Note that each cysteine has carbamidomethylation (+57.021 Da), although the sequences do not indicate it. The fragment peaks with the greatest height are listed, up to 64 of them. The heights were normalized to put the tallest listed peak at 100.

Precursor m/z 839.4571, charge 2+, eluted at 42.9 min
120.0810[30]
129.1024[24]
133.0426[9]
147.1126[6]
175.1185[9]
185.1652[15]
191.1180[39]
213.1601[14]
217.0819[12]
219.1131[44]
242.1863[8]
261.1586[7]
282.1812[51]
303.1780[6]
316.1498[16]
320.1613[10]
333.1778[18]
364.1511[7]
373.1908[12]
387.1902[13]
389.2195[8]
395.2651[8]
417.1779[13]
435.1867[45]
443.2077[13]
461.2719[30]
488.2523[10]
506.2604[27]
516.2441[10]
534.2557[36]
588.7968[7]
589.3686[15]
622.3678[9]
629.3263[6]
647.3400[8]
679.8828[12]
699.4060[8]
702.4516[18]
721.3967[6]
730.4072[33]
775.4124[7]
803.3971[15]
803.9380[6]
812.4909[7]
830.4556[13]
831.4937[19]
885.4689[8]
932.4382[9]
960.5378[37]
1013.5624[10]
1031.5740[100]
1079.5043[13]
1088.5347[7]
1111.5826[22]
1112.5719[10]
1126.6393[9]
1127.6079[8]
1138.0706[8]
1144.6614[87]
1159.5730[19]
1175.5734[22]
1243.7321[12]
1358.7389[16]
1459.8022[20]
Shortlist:
  AFTDVIAEELKKGEK (99%)
Mods: none
Chemical formula: C75H124N18O25
Calculated monoisotopic mass: 1676.8985 Da
Precursor error: +0.7 ppm
Intensity explained: 71%
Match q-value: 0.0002
Protein: DNA-binding protein HU (hup, B0MEU3)
Location: 27-41
Neutral mass: 1676.900 Da
Residues whose order the peaks leave open: G13-E14
Labelled peaks: 147.1126 (y1), 333.1778 (y3), 461.2719 (y4), 589.3686 (y5), 702.4516 (y6), 831.4937 (y7), 960.5378 (y8), 1031.5740 (y9), 1144.6614 (y10), 1243.7321 (y11), 622.3678 (y11^2), 679.8828 (y12^2), 1459.8022 (y13), 730.4072 (y13^2), 803.9380 (y14^2), 219.1131 (b2), 320.1613 (b3), 435.1867 (b4), 534.2557 (b5), 647.3400 (b6), 129.1024 (y1-H2O), 316.1498 (y3-NH3), 1013.5624 (y9-H2O), 1126.6393 (y10-H2O), 721.3967 (y13-H2O^2), 417.1779 (b4-H2O), 516.2441 (b5-H2O), 629.3263 (b6-H2O), 191.1180 (a2), 506.2604 (a5), 830.4556 (p-H2O^2), 185.1652 (internal-VI-CO), 213.1601 (internal-VI), 217.0819 (internal-TD), 242.1863 (internal-LK), 364.1511 (internal-FTD), 120.0810 (imm F)

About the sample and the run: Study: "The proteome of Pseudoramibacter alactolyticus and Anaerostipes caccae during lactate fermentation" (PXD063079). The study's record names Anaerostipes caccae and Pseudoramibacter alactolyticus. Digestion of the proteins employed trypsin. The fragmentation method was HCD, and the measurements were made on Q Exactive.